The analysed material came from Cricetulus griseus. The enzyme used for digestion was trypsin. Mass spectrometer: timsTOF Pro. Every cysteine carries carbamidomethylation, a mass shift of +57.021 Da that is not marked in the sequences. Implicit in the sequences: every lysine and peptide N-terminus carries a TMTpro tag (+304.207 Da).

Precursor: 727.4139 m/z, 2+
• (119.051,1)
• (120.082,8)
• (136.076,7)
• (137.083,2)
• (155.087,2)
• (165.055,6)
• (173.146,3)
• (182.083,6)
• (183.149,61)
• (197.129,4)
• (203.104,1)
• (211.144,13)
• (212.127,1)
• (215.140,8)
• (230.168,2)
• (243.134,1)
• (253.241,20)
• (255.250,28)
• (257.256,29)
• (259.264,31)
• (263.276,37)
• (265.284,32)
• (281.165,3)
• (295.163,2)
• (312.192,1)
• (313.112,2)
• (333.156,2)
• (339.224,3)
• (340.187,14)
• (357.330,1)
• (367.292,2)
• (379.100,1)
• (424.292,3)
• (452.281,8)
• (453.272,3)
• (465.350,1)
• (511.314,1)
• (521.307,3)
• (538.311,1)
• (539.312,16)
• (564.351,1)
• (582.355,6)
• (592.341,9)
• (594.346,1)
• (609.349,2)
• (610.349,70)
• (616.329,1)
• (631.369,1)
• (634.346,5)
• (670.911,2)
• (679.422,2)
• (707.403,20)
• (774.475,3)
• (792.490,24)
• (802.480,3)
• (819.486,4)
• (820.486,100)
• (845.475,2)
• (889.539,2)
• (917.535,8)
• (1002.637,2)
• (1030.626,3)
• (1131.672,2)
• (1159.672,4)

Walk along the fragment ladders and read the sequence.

The precursor ion at m/z 727.4139 carries charge 2+, so its neutral mass is 1452.813 Da.

Starting from water plus a proton (19.018), the y series reads from the C-terminus:
y1 182.083: +163.065 = Y
y2 295.163: +113.080 = L/I
y 634.346: +339.183 = a gap, left open
MH+ minus the last y ion: 819.47 = a gap, left open

b ions read from the N-terminal end; the starting point is a proton (1.007):
b1 452.281: +451.274 = F with the terminal +304.21
b2 539.312: +87.031 = S
b3 610.349: +71.037 = A
b4 707.403: +97.054 = P
b5 820.486: +113.083 = L/I
b6 917.535: +97.049 = P
b7 1030.626: +113.091 = L/I
b8 1159.672: +129.046 = E
Spacing between the final b ion and MH+ minus water: 276.14 = perhaps L/I + Y (order unknown)

Answer: the peptide is FSAPLPLELY, with calculated mass 1452.819 Da. The mass differences alone cannot distinguish L from I.

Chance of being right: 0.99
Fragment assignments:
mz,ion
120.082,Imm-F
136.076,Imm-Y
182.083,y1
183.149,int PL-CO
211.144,int PL
215.140,int LE-CO
243.134,int LE
295.163,y2
340.187,int PLE
424.292,a1
452.281,b1
453.272,int LPLE
511.314,a2
521.307,b2-H2O
539.312,b2
582.355,a3
592.341,b3-H2O
610.349,b3
616.329,y5-H2O
634.346,y5
707.403,b4
792.490,a5
802.480,b5-H2O
820.486,b5
889.539,a6
917.535,b6
1030.626,b7
1131.672,a8
1159.672,b8